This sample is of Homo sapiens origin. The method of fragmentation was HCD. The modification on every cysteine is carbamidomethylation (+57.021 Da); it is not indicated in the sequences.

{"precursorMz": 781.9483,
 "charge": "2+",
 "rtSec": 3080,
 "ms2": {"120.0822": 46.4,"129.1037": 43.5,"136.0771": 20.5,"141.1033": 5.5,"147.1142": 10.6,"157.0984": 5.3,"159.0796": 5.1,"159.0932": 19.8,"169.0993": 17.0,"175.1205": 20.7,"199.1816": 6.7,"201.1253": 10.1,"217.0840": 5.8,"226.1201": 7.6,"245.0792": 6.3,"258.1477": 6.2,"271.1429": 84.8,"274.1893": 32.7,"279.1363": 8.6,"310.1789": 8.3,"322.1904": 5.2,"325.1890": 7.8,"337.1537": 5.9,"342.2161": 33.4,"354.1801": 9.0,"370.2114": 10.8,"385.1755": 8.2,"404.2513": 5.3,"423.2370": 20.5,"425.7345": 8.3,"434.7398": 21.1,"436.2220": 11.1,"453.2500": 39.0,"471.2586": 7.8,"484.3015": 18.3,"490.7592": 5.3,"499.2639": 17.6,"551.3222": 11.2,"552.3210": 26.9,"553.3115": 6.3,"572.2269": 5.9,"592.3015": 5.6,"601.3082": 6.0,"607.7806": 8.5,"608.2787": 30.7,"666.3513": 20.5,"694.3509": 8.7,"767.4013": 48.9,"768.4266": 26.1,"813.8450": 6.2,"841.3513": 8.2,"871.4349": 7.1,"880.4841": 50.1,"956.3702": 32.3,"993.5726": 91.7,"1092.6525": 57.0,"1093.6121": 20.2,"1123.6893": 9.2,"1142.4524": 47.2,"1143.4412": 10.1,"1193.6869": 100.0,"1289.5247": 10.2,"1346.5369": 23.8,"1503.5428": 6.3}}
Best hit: VGNVTVIITDFKEK - 99%
Chemical formula: C71H119N17O22; Theoretical neutral mass: 1561.8716 Da; Explained intensity: 51%; Bonds covered: 11 of 13; Source protein: RING1 and YY1-binding protein (RYBP, Q8N488); Protein positions: 163-176; Organism: Homo sapiens; Stretches of unproven order: V1-G2, K12-E13
Assignments: 147.1142: y1+ +K; 404.2513: y3+ +KE; 551.3222: y4+ +F; 666.3513: y5+ +D; 767.4013: y6+ +T; 880.4841: y7+ +I; 993.5726: y8+ +I; 1193.6869: y10+ +TV; 157.0984: b2+ +VG; 271.1429: b3+ +N; 370.2114: b4+ +V; 471.2586: b5+ +T; 258.1477: y2-H2O+; 453.2500: b5-H2O+; 552.3210: b6-H2O+; 129.1037: a2+; 342.2161: a4+; 201.1253: int(VT); 217.0840: int(TD); 120.0822: immonium F